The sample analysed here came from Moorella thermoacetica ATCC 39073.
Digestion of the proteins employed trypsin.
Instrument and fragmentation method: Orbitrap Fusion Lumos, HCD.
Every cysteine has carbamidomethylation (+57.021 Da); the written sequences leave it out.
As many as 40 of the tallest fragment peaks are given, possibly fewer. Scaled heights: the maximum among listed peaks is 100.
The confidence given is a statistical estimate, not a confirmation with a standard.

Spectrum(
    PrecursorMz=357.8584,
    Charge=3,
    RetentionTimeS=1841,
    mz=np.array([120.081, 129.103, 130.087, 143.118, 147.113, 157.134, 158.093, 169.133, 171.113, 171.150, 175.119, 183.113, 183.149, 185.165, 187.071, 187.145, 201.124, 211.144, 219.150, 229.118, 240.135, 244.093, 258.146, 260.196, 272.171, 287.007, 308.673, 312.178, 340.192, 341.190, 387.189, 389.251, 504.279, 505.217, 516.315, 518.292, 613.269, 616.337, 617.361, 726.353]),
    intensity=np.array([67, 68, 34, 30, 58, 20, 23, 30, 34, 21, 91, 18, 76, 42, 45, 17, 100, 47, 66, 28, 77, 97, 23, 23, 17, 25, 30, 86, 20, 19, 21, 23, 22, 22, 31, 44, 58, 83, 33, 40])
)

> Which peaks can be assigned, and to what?
175.119 y1 +R | 312.178 y2 +H | 613.269 y5 +GED | 726.353 y6 +L | 516.315 b5 | 158.093 y1-NH3 | 219.150 a2 | 120.081 F immonium

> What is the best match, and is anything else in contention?
1) VFVLGEDHR (prob. 99%)

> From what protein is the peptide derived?
ABC transporter related protein (Moth_1861, Q2RHC8), residues 216 to 224; it is shared, with other genes numbering 1.

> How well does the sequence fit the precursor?
Theory gives m/z 357.8576; the error is then +2.3 ppm.